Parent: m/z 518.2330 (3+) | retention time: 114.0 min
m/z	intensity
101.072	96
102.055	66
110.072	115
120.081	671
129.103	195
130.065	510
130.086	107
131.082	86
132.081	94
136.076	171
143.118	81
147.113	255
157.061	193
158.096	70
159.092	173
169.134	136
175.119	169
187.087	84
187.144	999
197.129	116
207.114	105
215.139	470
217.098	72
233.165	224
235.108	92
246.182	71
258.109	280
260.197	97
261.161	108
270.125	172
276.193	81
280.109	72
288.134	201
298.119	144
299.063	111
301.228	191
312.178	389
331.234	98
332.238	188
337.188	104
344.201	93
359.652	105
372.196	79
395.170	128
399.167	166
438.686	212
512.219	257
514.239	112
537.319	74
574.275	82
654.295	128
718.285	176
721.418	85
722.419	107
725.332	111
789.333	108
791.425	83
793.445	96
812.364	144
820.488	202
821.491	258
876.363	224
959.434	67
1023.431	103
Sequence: EWTLFSAGM(ox)SDHR
Match confidence: high, 99%
Modifications: oxidation on M9
Molecular formula: C67H97N19O22S
Error: -0.3 ppm
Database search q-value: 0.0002
Observed mass: 1551.677 Da
Order not shown by the fragments: E1-L4, G8-M9, S10-D11
Assignments: y(1) at 175.12; y(2) at 312.18; y(4) at 514.24; y(6)^2+ at 359.65; y(7) at 789.33; y(7)^2+ at 395.17; y(8) at 876.36; y(8)^2+ at 438.69; y(9) at 1023.43; y(9)^2+ at 512.22; y(6)-64 at 654.30; y(7)-64 at 725.33; y(8)-64 at 812.36; y(9)-64 at 959.43; b(2)-18 at 298.12; b(3)-18 at 399.17; a(1) at 102.06; a(2) at 288.13; immonium H at 110.07; immonium F at 120.08; immonium W at 159.09

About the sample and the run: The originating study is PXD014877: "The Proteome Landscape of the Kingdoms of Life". The digest was prepared with trypsin. Acquisition: HCD on Q Exactive.